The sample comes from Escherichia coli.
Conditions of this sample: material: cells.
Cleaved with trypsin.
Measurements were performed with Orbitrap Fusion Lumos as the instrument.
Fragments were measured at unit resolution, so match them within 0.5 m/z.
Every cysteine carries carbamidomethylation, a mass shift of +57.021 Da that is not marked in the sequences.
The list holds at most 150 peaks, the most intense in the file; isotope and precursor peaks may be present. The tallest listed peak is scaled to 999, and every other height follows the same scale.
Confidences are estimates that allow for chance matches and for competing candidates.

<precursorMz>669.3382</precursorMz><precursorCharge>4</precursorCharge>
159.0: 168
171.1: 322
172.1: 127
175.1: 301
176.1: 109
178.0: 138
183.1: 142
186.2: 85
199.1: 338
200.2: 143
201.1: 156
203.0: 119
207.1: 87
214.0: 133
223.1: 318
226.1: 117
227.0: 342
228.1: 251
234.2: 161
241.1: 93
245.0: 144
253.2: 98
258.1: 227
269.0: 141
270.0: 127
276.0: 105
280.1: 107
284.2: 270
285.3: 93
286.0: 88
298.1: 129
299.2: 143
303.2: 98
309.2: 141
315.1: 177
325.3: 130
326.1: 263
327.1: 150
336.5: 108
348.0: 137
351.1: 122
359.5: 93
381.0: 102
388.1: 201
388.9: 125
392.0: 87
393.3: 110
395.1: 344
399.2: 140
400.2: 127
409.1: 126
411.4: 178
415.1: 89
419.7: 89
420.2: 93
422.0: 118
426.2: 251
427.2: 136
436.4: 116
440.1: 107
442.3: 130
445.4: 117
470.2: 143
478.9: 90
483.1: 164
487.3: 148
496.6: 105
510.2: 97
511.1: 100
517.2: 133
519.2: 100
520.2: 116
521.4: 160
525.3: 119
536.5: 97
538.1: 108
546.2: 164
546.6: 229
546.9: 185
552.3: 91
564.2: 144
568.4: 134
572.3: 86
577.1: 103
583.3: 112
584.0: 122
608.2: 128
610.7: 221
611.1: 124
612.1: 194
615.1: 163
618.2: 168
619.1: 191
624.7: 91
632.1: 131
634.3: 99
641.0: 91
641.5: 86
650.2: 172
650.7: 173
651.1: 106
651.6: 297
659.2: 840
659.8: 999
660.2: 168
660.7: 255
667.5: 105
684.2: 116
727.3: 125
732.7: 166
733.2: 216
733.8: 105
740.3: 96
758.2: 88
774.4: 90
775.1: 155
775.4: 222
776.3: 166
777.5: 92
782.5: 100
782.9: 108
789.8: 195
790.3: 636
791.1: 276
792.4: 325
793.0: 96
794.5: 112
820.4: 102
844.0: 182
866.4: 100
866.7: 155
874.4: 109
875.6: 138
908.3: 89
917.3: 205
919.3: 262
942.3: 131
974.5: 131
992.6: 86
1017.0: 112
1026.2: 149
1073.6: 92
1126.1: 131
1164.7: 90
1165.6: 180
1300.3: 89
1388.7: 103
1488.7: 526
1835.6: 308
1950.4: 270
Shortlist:
- YSDNGSTLSAVN(deam)FPEVSLPLHGGRR, probability 0.80
- none of these, probability 0.20
Measured neutral mass: 2673.324 Da
What each peak is: 659.8 y12++, 790.3 y14++, 792.4 y7 or b15++, 223.1 a2, 175.1 y1, 919.3 y17++, 733.2 y13++, 388.1 y3, 1026.2 y19++, 875.6 y16++, 942.3 b18++, 445.4 y4, 520.2 b5-NH3, 820.4 b8-H2O, 519.2 b5-H2O, 1073.6 y10-H2O, 774.4 y7-H2O, 908.3 b9-NH3, 992.6 y9